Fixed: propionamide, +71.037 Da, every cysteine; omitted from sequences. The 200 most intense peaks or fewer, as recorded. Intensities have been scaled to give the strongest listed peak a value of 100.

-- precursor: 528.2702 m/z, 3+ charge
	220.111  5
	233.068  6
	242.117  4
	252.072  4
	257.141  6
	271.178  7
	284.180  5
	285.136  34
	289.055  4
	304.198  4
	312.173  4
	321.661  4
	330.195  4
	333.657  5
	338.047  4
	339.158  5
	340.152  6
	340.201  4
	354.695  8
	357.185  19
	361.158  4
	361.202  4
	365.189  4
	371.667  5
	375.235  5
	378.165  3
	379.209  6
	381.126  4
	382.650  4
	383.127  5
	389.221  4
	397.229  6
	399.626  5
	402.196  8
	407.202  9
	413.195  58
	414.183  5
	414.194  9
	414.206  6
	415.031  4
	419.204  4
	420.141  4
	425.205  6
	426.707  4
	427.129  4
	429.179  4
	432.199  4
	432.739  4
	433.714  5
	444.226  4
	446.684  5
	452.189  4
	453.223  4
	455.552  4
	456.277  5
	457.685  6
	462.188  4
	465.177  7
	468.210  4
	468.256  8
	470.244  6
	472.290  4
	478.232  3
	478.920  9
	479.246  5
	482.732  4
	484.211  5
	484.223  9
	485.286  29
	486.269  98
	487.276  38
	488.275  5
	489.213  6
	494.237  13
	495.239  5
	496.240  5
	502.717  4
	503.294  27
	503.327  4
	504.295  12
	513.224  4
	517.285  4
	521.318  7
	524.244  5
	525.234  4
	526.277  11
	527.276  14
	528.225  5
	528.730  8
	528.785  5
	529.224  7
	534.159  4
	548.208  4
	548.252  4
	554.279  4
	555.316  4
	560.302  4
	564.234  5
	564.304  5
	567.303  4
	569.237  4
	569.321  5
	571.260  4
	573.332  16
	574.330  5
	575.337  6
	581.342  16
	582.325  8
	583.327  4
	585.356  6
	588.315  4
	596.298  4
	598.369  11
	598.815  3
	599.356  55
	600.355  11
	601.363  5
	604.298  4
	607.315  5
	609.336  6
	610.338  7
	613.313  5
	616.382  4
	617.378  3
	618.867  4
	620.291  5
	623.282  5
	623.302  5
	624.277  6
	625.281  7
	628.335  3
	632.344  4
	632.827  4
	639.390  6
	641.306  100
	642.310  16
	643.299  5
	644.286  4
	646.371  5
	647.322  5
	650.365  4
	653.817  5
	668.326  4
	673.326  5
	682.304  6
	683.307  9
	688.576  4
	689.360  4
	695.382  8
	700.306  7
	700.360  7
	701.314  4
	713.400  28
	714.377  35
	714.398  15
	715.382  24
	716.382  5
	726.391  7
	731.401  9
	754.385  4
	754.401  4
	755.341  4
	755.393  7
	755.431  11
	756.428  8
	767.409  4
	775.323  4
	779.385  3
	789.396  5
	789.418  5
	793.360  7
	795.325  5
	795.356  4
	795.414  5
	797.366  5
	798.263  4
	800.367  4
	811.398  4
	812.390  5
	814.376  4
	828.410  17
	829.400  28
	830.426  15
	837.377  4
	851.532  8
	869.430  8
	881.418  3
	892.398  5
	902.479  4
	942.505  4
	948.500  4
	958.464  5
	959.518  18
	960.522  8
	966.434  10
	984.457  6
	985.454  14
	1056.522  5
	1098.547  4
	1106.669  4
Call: FHQLDIDDLQ[Ammonia-loss]SIR (0.50)
Matched peaks: 257.141 [a(2)] | 271.178 [y(2)-NH3] | 285.136 [b(2)] | 340.152 [internal-DLQ[Ammonia-loss]] | 375.235 [y(3)] | 379.209 [internal-HQL] | 413.195 [b(3)] | 414.194 [b(3) M+1] | 426.707 [b(7)-NH3++] | 468.256 [y(4)-H2O] | 479.246 [y(12)+++] | 484.211 [b(8)-NH3++] | 486.269 [y(4)] | 487.276 [y(4) M+1] | 488.275 [y(4) M+2] | 494.237 [internal-HQLD] | 495.239 [internal-HQLD M+1] | 526.277 [b(4)] | 581.342 [y(5)-H2O] | 582.325 [y(5)-NH3] | 583.327 [y(5)-NH3 M+1] | 599.356 [y(5)] | 600.355 [y(5) M+1] | 601.363 [y(5) M+2] | 613.313 [a(5)] | 623.302 [b(5)-H2O] | 624.277 [b(5)-NH3] | 641.306 [b(5)] | 642.310 [b(5) M+1] | 714.377 [y(6)] | 715.382 [y(6) M+1] | 716.382 [y(6) M+2] | 754.385 [b(6)] | 811.398 [y(7)-H2O] | 812.390 [y(7)-NH3] | 829.400 [y(7)] | 869.430 [b(7)] | 942.505 [y(8)] | 966.434 [b(8)-H2O] | 984.457 [b(8)]

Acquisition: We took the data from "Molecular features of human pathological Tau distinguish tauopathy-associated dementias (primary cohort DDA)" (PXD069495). The sample is from Homo sapiens. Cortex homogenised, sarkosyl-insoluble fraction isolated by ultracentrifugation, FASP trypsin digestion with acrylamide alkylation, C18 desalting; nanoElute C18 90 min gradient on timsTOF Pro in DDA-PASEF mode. Digestion was done with trypsin. The instrument in this experiment was timsTOF Pro.